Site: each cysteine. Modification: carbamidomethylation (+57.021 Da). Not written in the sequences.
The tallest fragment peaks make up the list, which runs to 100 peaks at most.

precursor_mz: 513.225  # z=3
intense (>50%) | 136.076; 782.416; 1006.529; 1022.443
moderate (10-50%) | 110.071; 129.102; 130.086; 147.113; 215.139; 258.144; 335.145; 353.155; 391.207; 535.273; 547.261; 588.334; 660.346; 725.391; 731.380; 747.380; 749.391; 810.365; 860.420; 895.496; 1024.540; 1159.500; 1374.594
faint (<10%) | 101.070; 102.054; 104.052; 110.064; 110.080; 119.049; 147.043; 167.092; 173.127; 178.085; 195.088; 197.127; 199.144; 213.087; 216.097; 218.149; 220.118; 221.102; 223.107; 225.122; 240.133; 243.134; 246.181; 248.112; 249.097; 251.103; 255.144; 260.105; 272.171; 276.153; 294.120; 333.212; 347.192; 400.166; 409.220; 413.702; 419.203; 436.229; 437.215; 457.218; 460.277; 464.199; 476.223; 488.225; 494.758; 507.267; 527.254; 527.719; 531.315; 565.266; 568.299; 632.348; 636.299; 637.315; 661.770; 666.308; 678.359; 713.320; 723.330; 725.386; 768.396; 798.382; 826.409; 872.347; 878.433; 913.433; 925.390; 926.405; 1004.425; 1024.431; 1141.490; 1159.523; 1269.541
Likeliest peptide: YSQHPDSGMSDSVK
Assignment confidence: secure, 99%
Calculated monoisotopic mass: 1536.6515 Da | Explained intensity: 40% | Bonds covered: 12 of 13 | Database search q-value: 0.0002
Ions assigned:
* 147.11 = y1+ +K
* 246.18 = y2+ +V
* 333.21 = y3+ +S
* 535.27 = y5+ +SD
* 666.31 = y6+ +M
* 723.33 = y7+ +G
* 810.37 = y8+ +S
* 925.39 = y9+ +D
* 1022.44 = y10+ +P
* 1159.50 = y11+ +H
* 1374.59 = y13+ +SQ
* 251.10 = b2+ +YS
* 872.35 = b8+
* 129.10 = y1-H2O+
* 130.09 = y1-NH3+
* 1004.43 = y10-H2O+
* 1141.49 = y11-H2O+
* 1269.54 = y12-H2O+
* 223.11 = a2+
* 335.15 = internal-SQH-H2O
* 353.16 = internal-SQH
* 101.07 = Imm-Q
* 104.05 = Imm-M
* 110.07 = Imm-H
* 136.08 = Imm-Y

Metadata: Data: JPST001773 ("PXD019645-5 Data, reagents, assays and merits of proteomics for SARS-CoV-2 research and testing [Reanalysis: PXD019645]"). Digestion protease: trypsin. MS used: Orbitrap Fusion Lumos.